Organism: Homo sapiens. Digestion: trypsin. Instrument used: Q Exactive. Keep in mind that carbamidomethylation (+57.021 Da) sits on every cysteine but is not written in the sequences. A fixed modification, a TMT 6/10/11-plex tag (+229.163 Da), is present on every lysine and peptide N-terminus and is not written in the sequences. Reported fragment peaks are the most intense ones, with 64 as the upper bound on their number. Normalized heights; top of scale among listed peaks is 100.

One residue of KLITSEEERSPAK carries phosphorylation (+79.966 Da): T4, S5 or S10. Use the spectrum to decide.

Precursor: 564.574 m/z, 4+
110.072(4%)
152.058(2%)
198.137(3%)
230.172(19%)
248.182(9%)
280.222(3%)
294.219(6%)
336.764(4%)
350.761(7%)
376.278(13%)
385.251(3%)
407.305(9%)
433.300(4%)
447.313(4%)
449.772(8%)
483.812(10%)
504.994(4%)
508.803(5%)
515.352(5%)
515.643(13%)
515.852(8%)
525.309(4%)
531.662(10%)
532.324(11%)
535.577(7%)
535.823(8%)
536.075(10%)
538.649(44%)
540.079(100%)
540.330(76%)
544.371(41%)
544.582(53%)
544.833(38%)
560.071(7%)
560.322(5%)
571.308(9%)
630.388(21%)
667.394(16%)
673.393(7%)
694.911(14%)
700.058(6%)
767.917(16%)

Putting the modification on S10 matches b9^3+ at 515.643, b7^2+ at 630.388 and b8^2+ at 694.911; putting it on S5 does not. The ions b9^3+ at 515.643, b7^2+ at 630.388 and b8^2+ at 694.911 fit S10 and not T4. The peptide is KLITSEEERS[+79.9663]PAK, with the modification on S10.

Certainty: almost certain, 99%
Fragment ions: [(230.172, "cleaved tag"), (294.219, "b1^2+"), (350.761, "b2^2+"), (376.278, "y1"), (385.251, "y5-H3PO4^2+"), (407.305, "b3^2+"), (447.313, "y2"), (449.772, "y6-H3PO4^2+"), (515.643, "b9^3+"), (540.079, "precursor-H3PO4^4+"), (540.330, "precursor-H3PO4^4+ isotope"), (544.371, "y3"), (560.071, "precursor-H2O^4+"), (560.322, "precursor-NH3^4+"), (571.308, "b10^3+"), (630.388, "b7^2+"), (694.911, "b8^2+")]